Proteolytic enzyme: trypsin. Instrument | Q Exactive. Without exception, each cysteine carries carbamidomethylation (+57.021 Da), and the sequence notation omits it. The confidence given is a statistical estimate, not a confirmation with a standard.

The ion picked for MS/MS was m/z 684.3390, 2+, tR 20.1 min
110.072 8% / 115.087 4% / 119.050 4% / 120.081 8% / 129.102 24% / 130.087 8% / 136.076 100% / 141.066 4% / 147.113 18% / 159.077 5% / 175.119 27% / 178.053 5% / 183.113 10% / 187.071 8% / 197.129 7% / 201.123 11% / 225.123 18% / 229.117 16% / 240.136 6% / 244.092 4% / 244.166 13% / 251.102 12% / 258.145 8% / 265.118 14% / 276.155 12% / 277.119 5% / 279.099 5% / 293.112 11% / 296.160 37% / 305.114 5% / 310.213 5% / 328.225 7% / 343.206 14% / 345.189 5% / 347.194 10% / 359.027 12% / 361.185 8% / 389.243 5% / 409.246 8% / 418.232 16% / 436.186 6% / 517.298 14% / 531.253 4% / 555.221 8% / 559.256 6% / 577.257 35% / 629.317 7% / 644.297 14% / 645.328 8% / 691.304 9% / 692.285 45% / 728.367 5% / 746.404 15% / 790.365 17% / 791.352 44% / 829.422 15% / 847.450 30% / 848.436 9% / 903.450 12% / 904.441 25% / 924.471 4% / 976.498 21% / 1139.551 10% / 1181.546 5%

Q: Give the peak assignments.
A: 129.102 y1-H2O, 130.087 y1-NH3, 136.076 Imm-Y, 147.113 y1, 201.123 a2, 229.117 b2, 258.145 y2-H2O, 276.155 y2, 347.194 y3, 418.232 y4, 517.298 y5, 746.404 y7, 847.450 y8, 976.498 y9, 1139.551 y10

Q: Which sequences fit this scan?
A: LDYETTQVAAEK
Probability: 99%

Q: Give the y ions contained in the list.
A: y1, y2, y3, y4, y5, y7, y8, y9 and y10.